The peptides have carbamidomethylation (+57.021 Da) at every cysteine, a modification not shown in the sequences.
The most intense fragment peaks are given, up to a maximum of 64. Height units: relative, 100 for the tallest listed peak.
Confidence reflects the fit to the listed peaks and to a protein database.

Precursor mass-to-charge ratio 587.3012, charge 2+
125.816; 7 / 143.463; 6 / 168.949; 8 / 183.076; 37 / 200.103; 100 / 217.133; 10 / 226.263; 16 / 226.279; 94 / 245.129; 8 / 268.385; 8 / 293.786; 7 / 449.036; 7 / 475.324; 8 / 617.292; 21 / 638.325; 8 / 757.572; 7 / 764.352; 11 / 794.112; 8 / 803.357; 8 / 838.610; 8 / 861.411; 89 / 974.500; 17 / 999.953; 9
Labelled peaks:
* 200.103 = b2
* 861.411 = y7
* 183.076 = b2-NH3
* 617.292 = y5
* 974.500 = y8
* 764.352 = y6
* 217.133 = internal PF-CO
* 245.129 = internal PF
Leading candidate: AQIPFYGSYK (0.90)
Calculated mass: 1172.5866 Da
Precursor mass error: +1.1 ppm
Intensity explained: 58%
Bonds covered: 4 of 9
Source protein: Signal recognition particle 54 kDa protein (CHLRE_13g569200v5, A8HS79)
Species: Chlamydomonas reinhardtii
Precursor neutral mass: 1172.588 Da
Residues whose order the peaks leave open: A1-Q2, Y6-K10

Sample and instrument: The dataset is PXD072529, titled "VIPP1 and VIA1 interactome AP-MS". Species in the dataset: Synechocystis sp. PCC 6803 and Chlamydomonas reinhardtii. The study identifies interaction partners of the chloroplast protein VIA1 and the thylakoid remodelling factor VIPP1, using FLAG and anti-VIPP1 co-immunoprecipitation with mass spectrometry in Chlamydomonas reinhardtii under standard and high light, in wild type and via1 backgrounds, with bead-only or untagged controls. A FLAG IP of a tagged VIA1 ortholog in Synechocystis sp. PCC 6803 tests conservation. Conditions of this sample: extract: co-immunoprecipitation eluate, in-gel trypsin digest. The proteins underwent trypsin digestion. The fragments were produced by HCD.